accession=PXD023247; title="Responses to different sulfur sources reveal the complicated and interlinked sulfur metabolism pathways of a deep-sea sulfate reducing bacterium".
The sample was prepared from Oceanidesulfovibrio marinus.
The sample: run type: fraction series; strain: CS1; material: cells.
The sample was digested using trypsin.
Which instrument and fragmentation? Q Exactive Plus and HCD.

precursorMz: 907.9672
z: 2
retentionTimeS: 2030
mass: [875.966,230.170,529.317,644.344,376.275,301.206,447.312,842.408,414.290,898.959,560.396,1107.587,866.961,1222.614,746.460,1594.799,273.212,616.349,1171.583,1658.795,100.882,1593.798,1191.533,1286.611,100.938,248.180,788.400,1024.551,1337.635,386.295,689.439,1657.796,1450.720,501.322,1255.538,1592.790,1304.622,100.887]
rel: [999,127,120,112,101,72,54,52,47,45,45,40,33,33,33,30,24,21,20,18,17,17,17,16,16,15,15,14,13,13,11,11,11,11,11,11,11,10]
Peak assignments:
m/z 875.966: parent-CH4SO++
m/z 230.170: whole tag
m/z 529.317: b3
m/z 644.344: b4
m/z 376.275: y1
m/z 301.206: b1
m/z 447.312: y2
m/z 842.408: b6-CH4SO
m/z 414.290: b2
m/z 898.959: parent-H2O++
m/z 560.396: y3
m/z 1107.587: y8-CH4SO
m/z 1222.614: y9-CH4SO
m/z 746.460: y5
m/z 273.212: a1
m/z 616.349: a4
m/z 1171.583: y8
m/z 1191.533: b9-CH4SO
m/z 1286.611: y9
m/z 1024.551: y7
m/z 1337.635: y10-CH4SO
m/z 386.295: a2
m/z 689.439: y4
m/z 1450.720: y11-CH4SO
m/z 501.322: a3
m/z 1255.538: b9
m/z 1304.622: b10-CH4SO
Peptide call: [TMT6plex]-ALDDM[Oxidation]DYGELAK[TMT6plex] (prob. 99%)
Modifications: a TMT 6/10/11-plex tag on the N-terminus, oxidation on M5 and a TMT 6/10/11-plex tag on K12
Calculated monoisotopic mass: 1813.9174 Da
Mass error: +1.4 ppm
Matched intensity: 91%
Bond coverage: 10 of 11
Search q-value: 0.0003
Taxon: Oceanidesulfovibrio marinus
Residues whose order the peaks leave open: D6-Y7